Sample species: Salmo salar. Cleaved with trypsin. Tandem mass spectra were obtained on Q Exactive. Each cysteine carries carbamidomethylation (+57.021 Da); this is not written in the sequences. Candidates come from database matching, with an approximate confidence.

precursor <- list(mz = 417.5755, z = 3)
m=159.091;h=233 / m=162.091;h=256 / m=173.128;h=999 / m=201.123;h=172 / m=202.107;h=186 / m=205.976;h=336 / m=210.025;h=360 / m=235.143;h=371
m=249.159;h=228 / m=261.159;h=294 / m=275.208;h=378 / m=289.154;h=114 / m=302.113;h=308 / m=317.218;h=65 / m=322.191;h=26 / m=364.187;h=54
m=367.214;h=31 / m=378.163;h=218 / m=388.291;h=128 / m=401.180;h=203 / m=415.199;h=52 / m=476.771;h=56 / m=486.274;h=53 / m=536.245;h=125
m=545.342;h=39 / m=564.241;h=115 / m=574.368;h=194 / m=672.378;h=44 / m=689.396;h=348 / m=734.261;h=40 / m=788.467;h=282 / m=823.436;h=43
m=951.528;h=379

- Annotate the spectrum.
  275.208: y2 +KK; 388.291: y3 +I; 574.368: y4 +W; 689.396: y5 +D; 788.467: y6 +V; 951.528: y7 +Y; 364.187: internal-SIY; 378.163: internal-YVD; 401.180: internal-VDW; 415.199: internal-DWI; 564.241: internal-YVDW; 159.091: imm(W)

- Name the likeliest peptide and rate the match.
  VSIYVDWIKK
Estimated confidence: firm
Could also be: none

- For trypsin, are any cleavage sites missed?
  Count: 1. Location: after K9.

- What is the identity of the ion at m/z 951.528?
  That's y7 at m/z 951.528, in other words the last 7 residues (YVDWIKK), charge 1+.

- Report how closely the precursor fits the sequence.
  The error is -1.9 ppm relative to the theoretical m/z of 417.5763.

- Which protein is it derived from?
  Hepatocyte growth factor-like protein (LOC106582772, A0A1S3P228), residues 697 to 706.